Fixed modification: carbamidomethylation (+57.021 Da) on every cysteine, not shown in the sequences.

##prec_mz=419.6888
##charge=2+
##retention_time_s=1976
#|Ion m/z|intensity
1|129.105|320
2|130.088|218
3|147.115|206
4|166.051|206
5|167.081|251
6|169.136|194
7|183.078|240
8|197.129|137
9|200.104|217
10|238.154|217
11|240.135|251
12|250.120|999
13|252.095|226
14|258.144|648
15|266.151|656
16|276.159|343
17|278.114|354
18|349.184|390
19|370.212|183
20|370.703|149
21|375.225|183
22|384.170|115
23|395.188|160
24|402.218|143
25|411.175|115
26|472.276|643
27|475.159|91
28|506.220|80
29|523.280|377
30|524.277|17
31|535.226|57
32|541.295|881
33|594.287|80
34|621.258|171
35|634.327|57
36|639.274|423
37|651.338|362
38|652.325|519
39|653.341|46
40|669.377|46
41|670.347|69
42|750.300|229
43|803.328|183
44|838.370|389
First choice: AQS(+79.97)PVEK (confidence 99%)
Modifications: phosphorylation on S3 | Molecular formula: C32H56N9O15P | Theoretical neutral mass: 837.3633 Da | Precursor error: -0.4 ppm | Measured neutral mass: 837.363 Da
Fragment annotation: 130.09 (y1-NH3); 147.12 (y1); 169.14 (internal PV-CO); 183.08 (b2-NH3); 197.13 (internal PV); 200.10 (b2); 258.14 (y2-H2O); 276.16 (y2); 370.70 (parent-H3PO4²⁺); 375.23 (y3); 384.17 (y6²⁺); 411.18 (parent-NH3²⁺); 472.28 (y4); 541.30 (y5-H3PO4); 594.29 (b6-H3PO4); 621.26 (y5-H2O); 639.27 (y5); 750.30 (y6-NH3); 838.37 (parent)

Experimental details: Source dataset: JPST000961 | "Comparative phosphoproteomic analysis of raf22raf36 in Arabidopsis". The biological material was derived from Arabidopsis thaliana. Digested with trypsin. The mass spectrometer used for acquisition was TripleTOF 5600.